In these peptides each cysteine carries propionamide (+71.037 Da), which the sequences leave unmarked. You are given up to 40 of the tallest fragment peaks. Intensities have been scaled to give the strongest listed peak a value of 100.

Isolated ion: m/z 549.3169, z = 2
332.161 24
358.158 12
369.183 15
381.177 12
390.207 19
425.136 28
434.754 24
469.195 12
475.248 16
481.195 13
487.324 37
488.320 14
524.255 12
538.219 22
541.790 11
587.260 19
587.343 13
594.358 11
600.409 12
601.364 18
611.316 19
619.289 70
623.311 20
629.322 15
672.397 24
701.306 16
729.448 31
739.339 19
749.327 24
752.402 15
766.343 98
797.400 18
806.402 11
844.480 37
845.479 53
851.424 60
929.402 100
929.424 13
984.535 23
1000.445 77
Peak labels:
487.32: y4
600.41: y5 +L
729.45: y6 +E
369.18: b3 +[Gln->pyro-Glu]-QEK
611.32: b5 +EL
481.20: b4-NH3
Leading candidate: [Gln->pyro-Glu]-QEKELLNLK
Estimated confidence: strong
Precursor mass error: +5.8 ppm
Share of listed intensity explained: 12%
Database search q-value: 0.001
Species: Homo sapiens
Residues whose order the peaks leave open: Q1-K3, L6-K9

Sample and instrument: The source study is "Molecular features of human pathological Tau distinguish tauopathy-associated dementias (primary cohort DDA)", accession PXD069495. The sample was prepared from Homo sapiens. Experimental condition: material: cerebral cortex; clinical group: chronic traumatic encephalopathy; extract: sarkosyl-insoluble fraction. Digested with trypsin. The experiment used timsTOF Pro as its mass spectrometer.